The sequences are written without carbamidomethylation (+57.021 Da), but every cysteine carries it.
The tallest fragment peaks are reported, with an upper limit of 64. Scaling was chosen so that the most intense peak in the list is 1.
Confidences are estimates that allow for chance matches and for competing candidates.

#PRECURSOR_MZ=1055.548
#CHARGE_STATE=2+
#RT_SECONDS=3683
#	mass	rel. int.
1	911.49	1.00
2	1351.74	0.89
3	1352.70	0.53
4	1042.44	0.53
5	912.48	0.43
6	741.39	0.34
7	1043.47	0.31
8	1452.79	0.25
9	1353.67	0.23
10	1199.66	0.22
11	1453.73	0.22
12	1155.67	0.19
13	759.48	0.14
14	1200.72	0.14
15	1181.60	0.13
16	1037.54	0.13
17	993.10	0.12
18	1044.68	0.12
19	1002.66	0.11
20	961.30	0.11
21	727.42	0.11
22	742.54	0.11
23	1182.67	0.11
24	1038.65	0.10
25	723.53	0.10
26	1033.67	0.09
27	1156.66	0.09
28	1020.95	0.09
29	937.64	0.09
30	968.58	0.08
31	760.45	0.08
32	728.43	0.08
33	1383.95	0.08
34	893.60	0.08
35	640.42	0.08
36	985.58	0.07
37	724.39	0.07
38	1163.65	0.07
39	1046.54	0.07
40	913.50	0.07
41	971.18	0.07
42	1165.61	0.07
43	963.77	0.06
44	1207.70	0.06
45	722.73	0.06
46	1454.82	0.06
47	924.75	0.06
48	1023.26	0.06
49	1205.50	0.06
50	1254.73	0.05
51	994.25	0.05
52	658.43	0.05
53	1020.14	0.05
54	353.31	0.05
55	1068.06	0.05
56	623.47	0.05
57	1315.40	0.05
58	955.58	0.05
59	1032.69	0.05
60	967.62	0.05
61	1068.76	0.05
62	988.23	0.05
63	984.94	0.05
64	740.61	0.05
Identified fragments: 353.31 is b3-H2O+; 640.42 is b6-H2O+; 658.43 is b6+; 727.42 is y8+; 741.39 is b7-H2O+; 742.54 is b7-H2O+ 13C; 759.48 is b7+; 760.45 is b7+ 13C; 893.60 is y10-H2O+; 911.49 is y10+; 912.48 is y10+ 13C; 937.64 is b9-H2O+; 955.58 is b9+; 1042.44 is y11+; 1043.47 is y11+ 13C; 1046.54 is prec-H2O++; 1068.76 is b10+; 1155.67 is y12+; 1156.66 is y12+ 13C; 1181.60 is b11-H2O+; 1199.66 is b11+; 1200.72 is b11+ 13C; 1254.73 is y13+; 1351.74 is y14+; 1352.70 is y14+ 13C; 1452.79 is y15+; 1453.73 is y15+ 13C
Proposed sequence: EQLSSLTPVLMPSPSAGPGNK (90%)
Calculated mass: 2109.0776 Da
Matched intensity: 69%
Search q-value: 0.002

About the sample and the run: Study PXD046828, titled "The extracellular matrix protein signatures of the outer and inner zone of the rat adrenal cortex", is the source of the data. Derived from Rattus norvegicus. The sample: strain: Sprague-Dawley; extract: decellularized extracellular matrix; sex: female. Proteolysis was carried out with trypsin. Instrument: LTQ Orbitrap Velos; fragmentation: CID. Fragments were measured at unit resolution, so match them within 0.5 m/z.